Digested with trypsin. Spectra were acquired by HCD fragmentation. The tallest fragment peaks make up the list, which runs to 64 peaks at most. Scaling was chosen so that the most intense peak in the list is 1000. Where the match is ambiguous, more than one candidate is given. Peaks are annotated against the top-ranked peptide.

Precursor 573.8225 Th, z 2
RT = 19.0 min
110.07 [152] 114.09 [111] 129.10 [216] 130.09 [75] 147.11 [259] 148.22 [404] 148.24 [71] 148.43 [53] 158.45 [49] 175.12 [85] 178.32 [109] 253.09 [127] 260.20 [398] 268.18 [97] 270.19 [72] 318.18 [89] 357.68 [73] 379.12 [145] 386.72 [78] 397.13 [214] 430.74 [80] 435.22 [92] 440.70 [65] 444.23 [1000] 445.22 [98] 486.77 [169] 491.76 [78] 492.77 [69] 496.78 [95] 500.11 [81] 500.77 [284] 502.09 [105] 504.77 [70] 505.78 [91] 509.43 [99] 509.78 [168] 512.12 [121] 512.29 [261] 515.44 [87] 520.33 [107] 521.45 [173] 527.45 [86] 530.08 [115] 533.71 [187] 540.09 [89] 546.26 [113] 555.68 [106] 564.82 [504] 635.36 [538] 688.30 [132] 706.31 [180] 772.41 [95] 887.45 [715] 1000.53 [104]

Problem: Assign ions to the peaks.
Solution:
y1 +K 147.11
y2 +L 260.20
y4 +HD 512.29
b2 +IR 270.19
b4 +LH 520.33
b5 +D 635.36
b6 +H 772.41
b6++ 386.72
b7 +D 887.45
b7++ 444.23
b8 +L 1000.53
b8++ 500.77
y1-H2O 129.10
y1-NH3 130.09
b7-H2O++ 435.22
b8-H2O++ 491.76
p-H2O++ 564.82
internal HD 253.09
imm(H) 110.07

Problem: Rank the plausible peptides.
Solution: IRLHDHDLK
Confidence in the match: almost certain
Other possibilities: n/a

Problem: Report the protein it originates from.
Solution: Differentiation regulator, Nrd1 (Rt10032_c01g0228, A0A511K790, Rhodotorula toruloides), residues 354 to 362; it is shared, with other genes numbering 3.